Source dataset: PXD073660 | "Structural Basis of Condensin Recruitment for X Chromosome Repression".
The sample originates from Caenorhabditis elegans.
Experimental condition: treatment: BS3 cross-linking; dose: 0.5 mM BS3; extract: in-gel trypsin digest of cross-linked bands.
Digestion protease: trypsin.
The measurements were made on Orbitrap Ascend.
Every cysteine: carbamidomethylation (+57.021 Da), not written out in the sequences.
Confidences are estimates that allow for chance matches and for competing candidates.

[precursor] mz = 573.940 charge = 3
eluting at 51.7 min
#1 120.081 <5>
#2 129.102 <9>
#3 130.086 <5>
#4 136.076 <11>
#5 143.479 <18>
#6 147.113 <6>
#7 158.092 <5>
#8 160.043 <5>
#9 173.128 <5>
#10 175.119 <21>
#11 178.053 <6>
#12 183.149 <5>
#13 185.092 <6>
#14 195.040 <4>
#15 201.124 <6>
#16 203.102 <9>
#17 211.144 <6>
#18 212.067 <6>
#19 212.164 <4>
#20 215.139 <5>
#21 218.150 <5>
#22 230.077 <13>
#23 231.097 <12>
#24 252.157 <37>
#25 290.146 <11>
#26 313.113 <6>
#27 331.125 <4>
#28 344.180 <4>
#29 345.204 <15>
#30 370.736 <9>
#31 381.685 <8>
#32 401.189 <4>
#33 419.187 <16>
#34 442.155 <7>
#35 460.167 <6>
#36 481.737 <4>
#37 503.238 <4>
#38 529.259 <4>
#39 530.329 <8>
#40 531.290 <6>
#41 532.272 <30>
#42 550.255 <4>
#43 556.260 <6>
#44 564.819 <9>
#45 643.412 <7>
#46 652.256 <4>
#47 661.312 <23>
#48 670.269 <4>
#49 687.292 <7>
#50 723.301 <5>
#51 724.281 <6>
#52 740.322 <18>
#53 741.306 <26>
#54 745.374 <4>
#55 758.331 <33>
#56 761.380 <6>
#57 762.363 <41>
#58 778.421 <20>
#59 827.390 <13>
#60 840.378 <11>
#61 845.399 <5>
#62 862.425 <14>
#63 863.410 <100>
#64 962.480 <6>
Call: DNTELNAVTTELQ(deam)DR
ID confidence: 0.99
Runners-up: none
PTMs: deamidation on Q13; Calculated mass: 1718.7959 Da; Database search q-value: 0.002; Protein match: Chromosome condensation protein dpy-27 (dpy-27, P48996); Protein's organism: Caenorhabditis elegans; Neutral mass: 1718.798 Da
Fragment assignments: 158.092 [y1-NH3] | 173.128 [int(VT-CO)] | 175.119 [y1] | 185.092 [int(TT-H2O)] | 201.124 [int(VT)] | 203.102 [int(TT)] | 212.067 [b2-H2O] | 230.077 [b2] | 231.097 [int(TE)] | 290.146 [y2] | 313.113 [b3-H2O] | 331.125 [b3] | 344.180 [int(TEL)] | 381.685 [y6 2+] | 419.187 [y3] | 442.155 [b4-H2O] | 460.167 [b4] | 532.272 [y4] | 661.312 [y5] | 670.269 [b6-NH3] | 687.292 [b6] | 740.322 [b7-H2O] | 741.306 [b7-NH3] | 758.331 [b7] | 762.363 [y6] | 840.378 [b8-NH3] | 845.399 [y7-H2O] | 863.410 [y7] | 962.480 [y8]